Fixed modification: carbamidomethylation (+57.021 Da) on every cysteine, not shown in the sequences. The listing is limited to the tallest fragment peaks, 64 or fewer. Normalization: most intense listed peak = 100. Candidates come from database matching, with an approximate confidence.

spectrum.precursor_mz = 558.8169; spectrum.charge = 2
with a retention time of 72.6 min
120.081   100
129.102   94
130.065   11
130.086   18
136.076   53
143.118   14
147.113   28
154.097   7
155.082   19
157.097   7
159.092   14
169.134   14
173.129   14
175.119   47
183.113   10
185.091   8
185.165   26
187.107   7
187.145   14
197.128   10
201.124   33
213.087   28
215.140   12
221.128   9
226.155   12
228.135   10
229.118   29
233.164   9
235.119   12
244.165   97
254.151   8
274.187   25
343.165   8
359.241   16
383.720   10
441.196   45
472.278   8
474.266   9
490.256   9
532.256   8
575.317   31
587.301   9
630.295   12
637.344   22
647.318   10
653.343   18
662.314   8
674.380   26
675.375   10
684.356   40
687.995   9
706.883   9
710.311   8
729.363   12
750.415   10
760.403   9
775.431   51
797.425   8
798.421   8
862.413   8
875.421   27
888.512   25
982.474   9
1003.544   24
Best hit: IDITVTDALR, 99%
PTMs: none
Molecular formula: C48H85N13O17
Calculated monoisotopic mass: 1115.6186 Da
Mass error: +0.5 ppm
Share of listed intensity explained: 22%
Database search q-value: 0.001
Precursor neutral mass: 1115.619 Da
Assigned peaks:
- 175.119: y_1
- 201.124: a_2
- 229.118: b_2
- 359.241: y_3
- 474.266: y_4
- 575.317: y_5
- 674.380: y_6
- 775.431: y_7
- 888.512: y_8
- 1003.544: y_9

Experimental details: Digestion was done with trypsin. The spectra were recorded on Q Exactive HF.